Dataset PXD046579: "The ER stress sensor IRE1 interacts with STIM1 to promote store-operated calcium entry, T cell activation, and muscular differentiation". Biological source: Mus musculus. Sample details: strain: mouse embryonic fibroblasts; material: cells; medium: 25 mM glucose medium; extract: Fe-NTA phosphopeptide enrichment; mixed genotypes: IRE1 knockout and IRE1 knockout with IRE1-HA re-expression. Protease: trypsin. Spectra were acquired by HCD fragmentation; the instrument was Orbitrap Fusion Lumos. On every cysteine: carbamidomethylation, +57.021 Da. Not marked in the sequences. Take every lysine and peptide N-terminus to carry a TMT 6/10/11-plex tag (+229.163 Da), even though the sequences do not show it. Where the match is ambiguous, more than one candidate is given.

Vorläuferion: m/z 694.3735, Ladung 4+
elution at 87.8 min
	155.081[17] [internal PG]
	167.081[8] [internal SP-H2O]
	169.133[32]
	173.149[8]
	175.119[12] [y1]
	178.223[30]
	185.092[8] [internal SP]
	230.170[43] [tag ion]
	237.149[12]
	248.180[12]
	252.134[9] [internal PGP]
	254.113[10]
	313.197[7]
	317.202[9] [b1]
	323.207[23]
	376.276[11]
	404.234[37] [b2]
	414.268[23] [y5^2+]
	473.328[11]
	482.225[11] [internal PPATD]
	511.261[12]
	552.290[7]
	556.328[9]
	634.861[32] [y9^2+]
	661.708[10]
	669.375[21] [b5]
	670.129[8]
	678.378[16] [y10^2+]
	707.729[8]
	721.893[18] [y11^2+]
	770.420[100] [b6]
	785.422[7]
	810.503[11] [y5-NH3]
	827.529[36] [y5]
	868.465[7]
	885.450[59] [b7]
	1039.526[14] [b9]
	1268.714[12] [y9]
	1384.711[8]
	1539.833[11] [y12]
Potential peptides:
#1 SSPPATDPGPVPSSPSQEPPTKR - confident, 99%
Mods: only the fixed ones; Formula: C115[13C]8H198N30[15N]2O40; Calculated monoisotopic mass: 2773.4652 Da; Bond coverage: 12 of 22; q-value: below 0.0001; Observed mass: 2773.465 Da; Stretches of unproven order: P3-A5, P8-G9, P10-V11, P15-E18, P19-K22